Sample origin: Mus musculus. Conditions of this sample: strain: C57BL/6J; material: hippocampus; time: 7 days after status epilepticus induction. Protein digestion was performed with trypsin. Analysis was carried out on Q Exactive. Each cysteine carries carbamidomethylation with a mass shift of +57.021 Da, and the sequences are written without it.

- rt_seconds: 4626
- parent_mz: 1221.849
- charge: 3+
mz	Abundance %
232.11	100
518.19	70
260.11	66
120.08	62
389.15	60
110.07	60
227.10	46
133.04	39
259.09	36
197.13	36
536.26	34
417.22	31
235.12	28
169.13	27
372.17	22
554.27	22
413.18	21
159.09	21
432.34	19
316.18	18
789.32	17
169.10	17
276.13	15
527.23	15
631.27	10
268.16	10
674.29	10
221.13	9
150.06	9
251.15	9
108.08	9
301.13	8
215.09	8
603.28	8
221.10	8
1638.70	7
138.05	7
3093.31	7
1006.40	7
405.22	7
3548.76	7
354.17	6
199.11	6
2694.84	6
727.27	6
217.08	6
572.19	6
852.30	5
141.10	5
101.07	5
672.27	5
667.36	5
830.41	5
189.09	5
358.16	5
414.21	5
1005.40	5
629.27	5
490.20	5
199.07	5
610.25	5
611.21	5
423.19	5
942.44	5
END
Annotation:
- y1 +M, 150.06
- y2 +A, 221.10
- y4 +PV, 417.22
- y5 +H, 554.27
- y6 +L, 667.36
- y7 +Y, 830.41
- b2 +CV, 260.11
- b3 +E, 389.15
- b4 +E, 518.19
- b5 +L, 631.27
- y12-NH3++, 674.29
- a1, 133.04
- a2, 232.11
- a5, 603.28
- internal PV-CO, 169.13
- internal ST, 189.09
- internal PV, 197.13
- internal SE-H2O, 199.07
- internal PE-CO, 199.11
- internal SE, 217.08
- internal PE, 227.10
- internal HP, 235.12
- internal LH, 251.15
- internal EE, 259.09
- internal PVA, 268.16
- internal FQ, 276.13
- internal WN, 301.13
- internal EEL-H2O, 354.17
- internal VEE, 358.16
- internal EEL, 372.17
- internal HPVA, 405.22
- internal PEW, 413.18
- internal YLH, 414.21
- internal SSTF, 423.19
- internal PEWNFD, 789.32
- imm(Q), 101.07
- imm(H), 110.07
- imm(F), 120.08
- imm(W), 159.09
Candidate sequences:
1. CVEELPEWNFDGSSTFQSEGSNSDMYLHPVAM (confidence 0.90)
Modifications: only the fixed ones
Formula: C158H227N39O56S3
Bonds covered: 10 of 31
From protein: Glutamine synthetase (Glul, P15105)
Protein positions: 53-84
Organism: Mus musculus